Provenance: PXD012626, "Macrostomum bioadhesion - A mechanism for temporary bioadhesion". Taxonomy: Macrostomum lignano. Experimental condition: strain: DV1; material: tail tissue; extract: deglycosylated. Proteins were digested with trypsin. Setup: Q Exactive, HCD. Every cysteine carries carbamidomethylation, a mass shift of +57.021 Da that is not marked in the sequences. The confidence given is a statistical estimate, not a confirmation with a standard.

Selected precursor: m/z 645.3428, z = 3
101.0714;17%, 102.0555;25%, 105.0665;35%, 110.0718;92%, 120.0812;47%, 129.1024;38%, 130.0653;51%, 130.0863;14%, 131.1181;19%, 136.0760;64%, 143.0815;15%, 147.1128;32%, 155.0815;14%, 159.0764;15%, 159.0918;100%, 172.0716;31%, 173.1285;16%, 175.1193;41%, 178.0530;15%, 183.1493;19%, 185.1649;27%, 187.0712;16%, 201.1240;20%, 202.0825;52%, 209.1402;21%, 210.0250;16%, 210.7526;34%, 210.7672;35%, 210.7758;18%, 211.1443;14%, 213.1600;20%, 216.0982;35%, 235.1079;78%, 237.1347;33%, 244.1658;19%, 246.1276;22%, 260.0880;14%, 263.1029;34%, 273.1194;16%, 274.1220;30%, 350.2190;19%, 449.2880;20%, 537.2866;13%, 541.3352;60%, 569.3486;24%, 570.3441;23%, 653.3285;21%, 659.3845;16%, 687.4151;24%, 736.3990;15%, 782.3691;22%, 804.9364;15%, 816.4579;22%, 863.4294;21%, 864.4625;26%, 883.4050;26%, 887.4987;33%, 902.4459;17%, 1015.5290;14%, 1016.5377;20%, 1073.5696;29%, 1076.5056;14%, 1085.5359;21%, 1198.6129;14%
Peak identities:
- 175.12: y(1)+
- 659.38: y(6)+
- 1085.54: y(10)+
- 1198.61: y(11)+
- 804.94: y(15)++
- 172.07: b(2)+
- 736.40: b(8)+
- 110.07: immonium H
Peptide call: NGGPPTVILSDSHGNVITR
Confidence: strong
Elemental formula: C82H136N26O28 | Monoisotopic mass: 1933.0017 Da | Explained intensity: 14% | Cleavages seen: 6 of 18 | Neutral mass: 1933.007 Da | Order taken from the database: N1-G2, G3-P4, P5-I8, S10-H13, G14-T18